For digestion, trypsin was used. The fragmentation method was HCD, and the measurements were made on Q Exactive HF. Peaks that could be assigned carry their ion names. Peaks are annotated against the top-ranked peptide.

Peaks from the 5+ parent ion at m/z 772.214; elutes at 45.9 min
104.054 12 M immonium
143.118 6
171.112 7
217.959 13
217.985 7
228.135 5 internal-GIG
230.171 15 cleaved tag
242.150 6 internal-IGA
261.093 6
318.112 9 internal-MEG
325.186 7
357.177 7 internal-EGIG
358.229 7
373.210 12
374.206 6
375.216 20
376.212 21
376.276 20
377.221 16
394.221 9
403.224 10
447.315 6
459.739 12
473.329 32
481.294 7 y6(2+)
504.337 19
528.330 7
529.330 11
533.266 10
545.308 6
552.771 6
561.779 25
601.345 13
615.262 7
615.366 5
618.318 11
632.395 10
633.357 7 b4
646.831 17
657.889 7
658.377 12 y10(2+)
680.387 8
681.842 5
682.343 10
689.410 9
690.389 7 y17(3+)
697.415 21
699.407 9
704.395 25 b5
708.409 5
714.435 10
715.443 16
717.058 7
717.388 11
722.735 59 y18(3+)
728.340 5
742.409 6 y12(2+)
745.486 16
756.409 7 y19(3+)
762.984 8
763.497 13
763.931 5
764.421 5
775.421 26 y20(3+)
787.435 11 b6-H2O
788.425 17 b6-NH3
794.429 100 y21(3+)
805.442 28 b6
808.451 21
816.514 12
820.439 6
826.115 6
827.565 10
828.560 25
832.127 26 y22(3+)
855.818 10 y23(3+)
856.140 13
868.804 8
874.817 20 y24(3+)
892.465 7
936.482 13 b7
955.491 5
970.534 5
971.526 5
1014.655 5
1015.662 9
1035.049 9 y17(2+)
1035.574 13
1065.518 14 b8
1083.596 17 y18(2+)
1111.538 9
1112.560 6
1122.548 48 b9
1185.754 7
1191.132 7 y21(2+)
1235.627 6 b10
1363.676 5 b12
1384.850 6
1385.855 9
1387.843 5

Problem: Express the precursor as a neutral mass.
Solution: The calculation (m/z − 1.00728) × 5 returns 3856.034 Da.

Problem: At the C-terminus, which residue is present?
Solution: That is arginine (R).

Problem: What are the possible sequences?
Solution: [+229.1629]-FGQAATMEGIGAIGGTPPAFNRPAPGAEFAPNK[+229.1629]R, 99%